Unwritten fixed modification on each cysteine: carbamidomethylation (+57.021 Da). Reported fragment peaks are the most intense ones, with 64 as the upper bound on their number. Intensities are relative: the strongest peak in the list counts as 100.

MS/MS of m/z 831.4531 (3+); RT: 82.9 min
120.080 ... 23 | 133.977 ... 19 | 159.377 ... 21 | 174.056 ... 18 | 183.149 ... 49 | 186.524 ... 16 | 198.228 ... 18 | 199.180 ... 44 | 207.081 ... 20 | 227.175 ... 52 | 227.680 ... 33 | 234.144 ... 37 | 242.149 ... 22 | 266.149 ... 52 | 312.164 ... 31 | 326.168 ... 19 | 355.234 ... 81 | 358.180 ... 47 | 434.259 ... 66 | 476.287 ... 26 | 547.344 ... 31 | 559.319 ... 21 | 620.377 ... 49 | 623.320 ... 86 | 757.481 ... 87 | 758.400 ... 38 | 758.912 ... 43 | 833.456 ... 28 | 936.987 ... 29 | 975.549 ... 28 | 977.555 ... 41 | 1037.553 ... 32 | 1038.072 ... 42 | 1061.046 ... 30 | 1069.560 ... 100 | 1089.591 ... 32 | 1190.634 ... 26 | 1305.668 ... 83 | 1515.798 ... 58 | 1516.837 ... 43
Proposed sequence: LLQPPAPIM[+15.9949]PLDTNW[+31.9898]PLLTVSK
Probability: 0.45
Runners-up: LLQPPAP[+15.9949]IMPLDTNW[+31.9898]PLLTVSK (0.45)
Source protein: Coatomer subunit alpha (COPA, P53621)
Residues: 794-815
Observed mass: 2491.337 Da
Identified fragments (best match): 199.18 -> a2, 227.18 -> b2, 234.14 -> y2, 242.15 -> internal LQ, 266.15 -> internal PPA, 326.17 -> internal PLD, 355.23 -> b3, 358.18 -> internal PIM[+15.9949], 434.26 -> y4, 476.29 -> internal PPAPI, 547.34 -> y5, 620.38 -> b6, 623.32 -> internal PPAPIM[+15.9949], 757.48 -> y7, 758.40 -> y13++, 936.99 -> y16++, 975.55 -> y8, 977.56 -> b9, 1061.05 -> y19-NH3++, 1069.56 -> y19++, 1089.59 -> y9, 1190.63 -> y10, 1305.67 -> y11, 1515.80 -> y13

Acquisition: This sample is of Homo sapiens origin. Experimental condition: material: colon biopsy tissue; clinical group: severe ulcerative colitis; treatment: none (no infliximab history). Enzymatic digestion was performed using trypsin. Mass spectrometer Orbitrap Exploris 480, fragmentation HCD.